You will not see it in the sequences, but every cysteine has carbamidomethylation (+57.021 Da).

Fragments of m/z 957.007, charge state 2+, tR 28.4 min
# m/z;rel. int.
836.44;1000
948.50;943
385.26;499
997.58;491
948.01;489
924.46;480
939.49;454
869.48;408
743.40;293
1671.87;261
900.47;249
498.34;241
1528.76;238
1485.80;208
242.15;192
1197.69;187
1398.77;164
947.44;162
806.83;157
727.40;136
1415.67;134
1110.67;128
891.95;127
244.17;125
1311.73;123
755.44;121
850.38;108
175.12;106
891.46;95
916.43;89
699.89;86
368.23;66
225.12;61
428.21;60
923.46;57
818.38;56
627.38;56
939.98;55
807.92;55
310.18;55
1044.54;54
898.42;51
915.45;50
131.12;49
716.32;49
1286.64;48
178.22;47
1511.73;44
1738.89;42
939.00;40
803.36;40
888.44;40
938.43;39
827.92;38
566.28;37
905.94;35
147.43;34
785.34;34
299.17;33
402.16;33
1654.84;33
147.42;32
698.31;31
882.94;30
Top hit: LQGESSNSIKNQELPLR [firm]
PTMs: none
Theoretical neutral mass: 1912.0014 Da
Backbone bonds with an ion: 15 of 16
Measured neutral mass: 1911.999 Da
Residues the ladder does not order: P15-L16
Marked peaks: y1 at 175.12, y3 at 385.26, y4 at 498.34, y5 at 627.38, y6 at 755.44, y7 at 869.48, y8 at 997.58, y9 at 1110.67, y10 at 1197.69, y11 at 1311.73, y12 at 1398.77, y12 2+ at 699.89, y13 at 1485.80, y13 2+ at 743.40, y14 2+ at 807.92, y15 at 1671.87, y15 2+ at 836.44, y16 2+ at 900.47, b2 at 242.15, b3 at 299.17, b4 at 428.21, b7 at 716.32, b8 at 803.36, b9 at 916.43, b10 at 1044.54, b12 at 1286.64, b13 at 1415.67, b14 at 1528.76, b16 at 1738.89, y3-NH3 at 368.23, y15-NH3 at 1654.84, y15-NH3 2+ at 827.92, y16-H2O 2+ at 891.46, y16-NH3 2+ at 891.95, b2-NH3 at 225.12, b7-H2O at 698.31, b8-H2O at 785.34, b9-H2O at 898.42, b14-NH3 at 1511.73, a9 at 888.44, precursor-H2O 2+ at 948.01, precursor-NH3 2+ at 948.50, int QGES at 402.16

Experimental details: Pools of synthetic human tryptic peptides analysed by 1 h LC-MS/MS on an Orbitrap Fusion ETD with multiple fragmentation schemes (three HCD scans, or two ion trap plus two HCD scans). Fragmented using HCD. Source: synthetic peptides.